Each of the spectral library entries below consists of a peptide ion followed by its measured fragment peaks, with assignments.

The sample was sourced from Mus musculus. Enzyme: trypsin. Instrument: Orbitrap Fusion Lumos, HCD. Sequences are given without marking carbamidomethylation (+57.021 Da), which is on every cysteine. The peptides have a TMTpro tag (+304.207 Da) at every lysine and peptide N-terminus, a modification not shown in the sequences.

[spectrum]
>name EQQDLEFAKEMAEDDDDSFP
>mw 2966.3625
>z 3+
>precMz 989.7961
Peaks
103.054: 5%; 106.816: 4%; 116.067: 5%; 116.071: 60% "y1"; 120.081: 100% "Imm-F"
136.076: 5%; 158.964: 7%; 175.119: 7%; 178.254: 33%; 178.264: 84%
179.413: 6%; 184.197: 5%; 185.055: 6%; 193.636: 8%; 195.977: 6%
230.170: 24%; 263.140: 18% "y2"; 277.215: 8%; 305.215: 18% "cleaved tag"; 346.089: 7% "int DDD"
388.288: 27%; 403.205: 19%; 419.729: 12%; 434.257: 21% "b1"; 451.321: 13%
562.317: 21% "b2"; 600.374: 7%; 690.377: 17% "b3"; 780.460: 15% "int EFAK"; 805.401: 76% "b4"
835.470: 13%; 840.475: 8% "b9-H2O++"; 849.474: 37% "b9++"; 913.995: 46% "b10++"; 918.483: 18% "b5"
979.512: 44% "b11++"; 1015.027: 13% "b12++"; 1047.533: 55% "b6"; 1063.156: 10%; 1086.552: 15%
1137.069: 11% "b14++"; 1163.766: 9%; 1194.583: 14% "b7"; 1344.114: 15% "b18-H2O++"; 1492.646: 7%
1688.915: 8%; 1857.445: 8%
Certainty: high, 99%

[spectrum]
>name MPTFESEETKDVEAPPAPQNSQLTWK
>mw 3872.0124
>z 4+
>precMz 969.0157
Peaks
120.081: 10% "Imm-F"; 178.257: 26%; 178.267: 10%; 195.113: 11% "int PP"; 216.098: 5% "int SQ"
226.119: 28% "int PQ"; 230.170: 20%; 238.155: 5%; 266.150: 26% "int APP"; 305.215: 19% "cleaved tag"
330.141: 8% "int QNS"; 340.162: 19% "int PQN"; 388.288: 9%; 408.261: 14% "a1"; 409.184: 5%
427.194: 14% "int PQNS"; 436.256: 83% "b1"; 444.222: 8%; 451.321: 92% "y1"; 491.261: 11% "int PPAPQ"
538.229: 7%; 555.253: 12% "int PQNSQ"; 605.305: 9% "int PPAPQN"; 634.357: 14% "b3"; 637.401: 77% "y2"
649.385: 5% "int TKD"; 668.336: 7% "int PQNSQL"; 692.334: 7%; 694.884: 5% "y9-NH3++"; 703.395: 14% "y9++"
737.447: 5%; 738.448: 82% "y3"; 781.423: 9% "b4"; 789.515: 13%; 820.398: 11%
827.453: 9% "y12-NH3++"; 835.963: 28% "y12++"; 851.532: 41% "y4"; 877.496: 7%; 894.973: 10% "b10++"
905.484: 5%; 910.467: 16% "b5"; 933.480: 5%; 952.485: 61% "b11++"; 962.570: 6% "y5-NH3"
979.593: 7% "y5"; 1002.020: 26% "b12++"; 1006.536: 5%; 1052.543: 10%; 1057.536: 5% "b13-H2O++"
1066.040: 8%; 1066.536: 74% "b13++"; 1088.060: 8%; 1093.056: 10% "b14-H2O++"; 1101.553: 9%
1102.059: 100% "b14++"; 1126.544: 8% "b7"; 1150.588: 7% "b15++"; 1180.664: 9% "y7"; 1234.631: 13% "b17++"
1255.586: 7% "b8"; 1405.782: 6% "y9"; 1696.827: 7%; 1767.867: 8%
Certainty: high, 99%